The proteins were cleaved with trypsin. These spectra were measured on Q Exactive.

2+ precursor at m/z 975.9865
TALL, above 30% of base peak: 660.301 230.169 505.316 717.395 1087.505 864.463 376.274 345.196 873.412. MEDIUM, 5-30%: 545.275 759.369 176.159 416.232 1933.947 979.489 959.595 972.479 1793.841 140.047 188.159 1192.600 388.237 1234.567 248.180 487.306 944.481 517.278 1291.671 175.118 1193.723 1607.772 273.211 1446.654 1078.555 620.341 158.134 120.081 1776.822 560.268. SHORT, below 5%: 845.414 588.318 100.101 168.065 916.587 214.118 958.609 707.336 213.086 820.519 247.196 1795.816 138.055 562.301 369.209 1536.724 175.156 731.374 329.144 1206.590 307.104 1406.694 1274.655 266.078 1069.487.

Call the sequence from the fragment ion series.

Given a precursor m/z of 975.9865 and a charge of 2+, the neutral mass equals 1949.958 Da.

The y ladder begins at 19.018 (water plus a proton) and is read from the C-terminus:
y1 376.274: +357.256 = K(+229.16)
y2 505.316: +129.042 = E
y3 620.341: +115.025 = D
y4 717.395: +97.054 = P
y5 864.463: +147.068 = F
y6 979.489: +115.026 = D
y7 1078.555: +99.066 = V
y8 1192.600: +114.045 = N
y9 1291.671: +99.071 = V
y10 1406.694: +115.023 = D
MH+ minus the last y ion: 544.27 = a gap, perhaps E + W, after taking off the terminal +229.16

Beginning at a proton (1.007), read the b ions from the N-terminus:
b1 345.196: +344.189 = D with the terminal +229.16
b2 416.232: +71.036 = A
b3 545.275: +129.043 = E
b4 660.301: +115.026 = D
b5 759.369: +99.068 = V
b6 873.412: +114.043 = N
b7 972.479: +99.067 = V
b8 1087.505: +115.026 = D
b9 1234.567: +147.062 = F
b11 1446.654: +212.087 = a gap, perhaps D + P
What is left from the last b ion to MH+ less water: 486.30 = a gap, perhaps E + K(+229.16)

So the match is (tmt)-DAEDVNVDFPDEK(tmt), and its mass works out to 1949.962 Da.

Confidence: confident, 99%
Peak identities:
120.081: Imm-F
213.086: int. PD
214.118: int. VN
230.169: intact tag
329.144: int. DVN
345.196: b1+
376.274: y1+
388.237: a2+
416.232: b2+
487.306: y2-H2O+
505.316: y2+
517.278: a3+
545.275: b3+
620.341: y3+
660.301: b4+
717.395: y4+
731.374: a5+
759.369: b5+
845.414: a6+
864.463: y5+
873.412: b6+
944.481: a7+
972.479: b7+
979.489: y6+
1069.487: b8-H2O+
1078.555: y7+
1087.505: b8+
1192.600: y8+
1234.567: b9+
1291.671: y9+
1406.694: y10+
1446.654: b11+